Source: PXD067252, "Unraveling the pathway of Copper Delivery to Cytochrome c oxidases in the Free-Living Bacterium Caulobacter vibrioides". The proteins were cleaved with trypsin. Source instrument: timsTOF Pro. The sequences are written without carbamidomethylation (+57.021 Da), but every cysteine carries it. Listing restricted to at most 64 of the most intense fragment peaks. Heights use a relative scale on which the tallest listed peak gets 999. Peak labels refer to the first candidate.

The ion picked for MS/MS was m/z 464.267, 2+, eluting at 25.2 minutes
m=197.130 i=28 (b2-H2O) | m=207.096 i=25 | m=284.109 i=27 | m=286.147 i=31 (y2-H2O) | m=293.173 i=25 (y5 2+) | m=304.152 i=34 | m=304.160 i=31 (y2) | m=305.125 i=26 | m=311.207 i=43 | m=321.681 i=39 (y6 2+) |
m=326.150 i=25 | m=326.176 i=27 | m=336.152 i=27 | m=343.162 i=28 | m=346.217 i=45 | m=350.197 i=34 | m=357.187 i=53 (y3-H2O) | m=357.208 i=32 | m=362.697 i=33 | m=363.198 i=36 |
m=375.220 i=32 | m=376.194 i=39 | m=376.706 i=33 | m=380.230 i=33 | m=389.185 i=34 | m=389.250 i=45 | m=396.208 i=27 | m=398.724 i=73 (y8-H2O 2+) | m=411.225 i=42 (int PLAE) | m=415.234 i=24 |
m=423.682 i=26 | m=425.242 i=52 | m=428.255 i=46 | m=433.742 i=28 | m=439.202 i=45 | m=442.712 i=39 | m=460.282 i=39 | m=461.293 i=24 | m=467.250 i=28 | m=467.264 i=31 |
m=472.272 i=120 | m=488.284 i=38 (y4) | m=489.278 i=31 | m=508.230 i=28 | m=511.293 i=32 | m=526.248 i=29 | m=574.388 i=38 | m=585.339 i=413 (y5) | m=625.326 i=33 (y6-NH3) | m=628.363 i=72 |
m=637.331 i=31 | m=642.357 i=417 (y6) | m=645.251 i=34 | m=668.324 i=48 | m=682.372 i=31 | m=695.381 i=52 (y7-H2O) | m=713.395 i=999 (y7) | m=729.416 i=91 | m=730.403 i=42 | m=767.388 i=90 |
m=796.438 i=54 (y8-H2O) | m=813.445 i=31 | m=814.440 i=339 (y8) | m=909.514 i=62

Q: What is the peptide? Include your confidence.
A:
* LTAGPLAER	very high, 99%

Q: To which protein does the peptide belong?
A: Dihydrofolate synthase/folylpolyglutamate synthase (CCNA_03655, A0A0H3CDY1), residues 295 to 303.